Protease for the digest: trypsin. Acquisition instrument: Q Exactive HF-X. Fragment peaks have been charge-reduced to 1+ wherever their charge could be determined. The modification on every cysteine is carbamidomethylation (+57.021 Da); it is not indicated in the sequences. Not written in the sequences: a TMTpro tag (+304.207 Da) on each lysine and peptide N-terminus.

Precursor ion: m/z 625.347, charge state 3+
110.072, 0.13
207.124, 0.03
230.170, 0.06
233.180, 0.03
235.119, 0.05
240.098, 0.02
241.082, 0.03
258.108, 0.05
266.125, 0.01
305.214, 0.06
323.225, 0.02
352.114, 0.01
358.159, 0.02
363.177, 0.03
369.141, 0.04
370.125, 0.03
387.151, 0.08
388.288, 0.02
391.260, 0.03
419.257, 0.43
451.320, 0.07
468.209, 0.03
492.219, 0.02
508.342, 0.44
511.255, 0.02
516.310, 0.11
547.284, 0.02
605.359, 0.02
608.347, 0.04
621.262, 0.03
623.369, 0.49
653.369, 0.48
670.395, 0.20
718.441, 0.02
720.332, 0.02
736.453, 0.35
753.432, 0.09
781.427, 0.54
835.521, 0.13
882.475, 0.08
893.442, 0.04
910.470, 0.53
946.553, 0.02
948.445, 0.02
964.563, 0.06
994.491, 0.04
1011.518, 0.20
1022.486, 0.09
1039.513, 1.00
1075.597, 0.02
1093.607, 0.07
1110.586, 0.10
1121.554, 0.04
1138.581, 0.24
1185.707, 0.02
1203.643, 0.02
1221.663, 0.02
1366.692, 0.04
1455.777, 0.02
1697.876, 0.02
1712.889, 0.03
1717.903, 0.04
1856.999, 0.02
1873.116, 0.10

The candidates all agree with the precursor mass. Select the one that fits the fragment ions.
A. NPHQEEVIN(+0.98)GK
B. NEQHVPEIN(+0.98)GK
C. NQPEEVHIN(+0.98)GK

Answer: A (NPHQEEVIN(+0.98)GK). b and y ion matches: 17 for A, 8 for B and 8 for C.

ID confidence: 99%
Peak assignments: [(110.072, "H immonium"), (207.124, "int(PH-CO)"), (235.119, "int(PH)"), (240.098, "int(QE-H2O)"), (258.108, "int(QE)"), (266.125, "int(HQ)"), (305.214, "intact tag"), (358.159, "int(EEV)"), (363.177, "int(PHQ)"), (369.141, "int(QEE-H2O)"), (387.151, "int(QEE)"), (391.260, "a1"), (419.257, "b1"), (451.320, "y1"), (492.219, "int(PHQE)"), (508.342, "y2"), (511.255, "b6-H2O(2+)"), (516.310, "b2"), (605.359, "y3-H2O"), (621.262, "int(PHQEE)"), (623.369, "y3"), (653.369, "b3"), (718.441, "y4-H2O"), (720.332, "int(PHQEEV)"), (736.453, "y4"), (753.432, "a4"), (781.427, "b4"), (835.521, "y5"), (882.475, "a5"), (893.442, "b5-NH3"), (910.470, "b5"), (946.553, "y6-H2O"), (964.563, "y6"), (1011.518, "a6"), (1022.486, "b6-NH3"), (1039.513, "b6"), (1075.597, "y7-H2O"), (1093.607, "y7"), (1110.586, "a7"), (1121.554, "b7-NH3"), (1138.581, "b7"), (1221.663, "y8"), (1366.692, "b9"), (1455.777, "y10")]